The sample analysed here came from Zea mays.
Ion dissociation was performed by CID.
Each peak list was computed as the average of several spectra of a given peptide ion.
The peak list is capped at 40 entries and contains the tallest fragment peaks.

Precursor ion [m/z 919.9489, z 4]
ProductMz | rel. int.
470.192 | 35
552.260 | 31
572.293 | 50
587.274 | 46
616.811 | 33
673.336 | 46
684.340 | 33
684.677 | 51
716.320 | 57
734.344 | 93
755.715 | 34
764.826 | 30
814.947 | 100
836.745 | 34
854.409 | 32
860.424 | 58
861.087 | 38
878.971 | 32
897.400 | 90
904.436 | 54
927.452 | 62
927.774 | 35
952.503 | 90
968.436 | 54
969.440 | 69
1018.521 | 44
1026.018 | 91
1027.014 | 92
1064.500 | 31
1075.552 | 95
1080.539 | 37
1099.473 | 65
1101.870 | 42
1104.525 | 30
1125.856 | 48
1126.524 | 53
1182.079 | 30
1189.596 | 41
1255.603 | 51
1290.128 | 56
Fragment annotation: 572.293: y6; 673.336: y7; 552.260: y11^2+; 878.971: y17^2+; 952.503: y18^2+; 1026.018: y19^2+; 684.340: y19^3+; 1075.552: y20^2+; 1189.596: y22^2+; 927.452: y26^3+; 1064.500: y29^3+; 587.274: b5; 734.344: b6; 897.400: b7; 968.436: b8; 1099.473: b9; 716.320: b6-H2O; 684.677: y19^3+ M+1; 927.774: y26^3+ M+1
Top hit: VWAETFYAMAENNVM[Oxidation]FEGILLKPSM[Oxidation]VTPGAEAK
Probability correct: 90%
Molecular formula: C166H254N38O50S3 | Stretches of unproven order: V1-E4, A10-E11, E17-K22, P23-V26, P28-K33